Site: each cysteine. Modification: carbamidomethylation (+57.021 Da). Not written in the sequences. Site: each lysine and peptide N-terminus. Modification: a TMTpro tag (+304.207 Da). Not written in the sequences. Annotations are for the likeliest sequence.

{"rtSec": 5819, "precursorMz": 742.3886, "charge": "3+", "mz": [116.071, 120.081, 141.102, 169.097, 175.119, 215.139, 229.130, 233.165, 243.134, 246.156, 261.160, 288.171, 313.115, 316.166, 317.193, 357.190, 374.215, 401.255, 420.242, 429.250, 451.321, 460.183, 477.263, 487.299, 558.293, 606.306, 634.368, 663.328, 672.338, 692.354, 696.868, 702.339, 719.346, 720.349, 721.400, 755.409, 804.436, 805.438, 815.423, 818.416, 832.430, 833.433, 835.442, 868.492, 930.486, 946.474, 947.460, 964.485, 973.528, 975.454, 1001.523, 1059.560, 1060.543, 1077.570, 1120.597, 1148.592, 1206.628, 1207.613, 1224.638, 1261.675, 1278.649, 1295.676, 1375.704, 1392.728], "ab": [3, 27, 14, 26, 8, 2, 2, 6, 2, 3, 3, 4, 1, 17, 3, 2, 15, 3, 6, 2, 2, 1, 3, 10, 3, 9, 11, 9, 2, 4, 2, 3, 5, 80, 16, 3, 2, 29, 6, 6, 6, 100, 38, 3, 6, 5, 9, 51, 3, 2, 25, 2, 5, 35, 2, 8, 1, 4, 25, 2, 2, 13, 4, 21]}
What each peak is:
y1: 175.119
y2: 246.156
y3: 317.193
y4: 374.215
y5: 487.299
y6: 634.368
y7: 721.400
y8: 835.442
y9: 964.485
y10: 1077.570
y11: 1224.638
y12: 1295.676
y13: 1392.728
y13++: 696.868
b1: 420.242
b2: 477.263
b3: 606.306
b4: 663.328
b5: 720.349
b6: 833.433
b7: 930.486
b8: 1001.523
b9: 1148.592
b10: 1261.675
y2-NH3: 229.130
y4-NH3: 357.190
y8-NH3: 818.416
y9-H2O: 946.474
y9-NH3: 947.460
y10-H2O: 1059.560
y10-NH3: 1060.543
y11-H2O: 1206.628
y11-NH3: 1207.613
y12-NH3: 1278.649
y13-NH3: 1375.704
b5-H2O: 702.339
b6-H2O: 815.423
a5: 692.354
a6: 805.438
a8: 973.528
a9: 1120.597
internal PA-CO: 141.102
internal PA: 169.097
internal LE-CO: 215.139
internal FL-CO: 233.165
internal LE: 243.134
internal FL: 261.160
internal PAF: 316.166
internal LPAF: 429.250
internal PAFLE: 558.293
internal PAFLEN: 672.338
imm. F: 120.081
Peptide call: DGEGGLPAFLENSFIGAAR
Confidence: very high
Chemical formula: C93[13C]7H154N24[15N]2O31
Mass error: -0.4 ppm
Matched intensity: 95%
Bonds covered: 18 of 18
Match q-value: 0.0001
Residues the ladder does not order: none

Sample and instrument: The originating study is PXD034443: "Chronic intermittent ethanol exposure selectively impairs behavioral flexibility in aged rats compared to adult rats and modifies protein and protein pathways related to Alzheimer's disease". The sample is from Rattus norvegicus. The proteins had been digested by trypsin. The mass spectrometer used for acquisition was Q Exactive HF.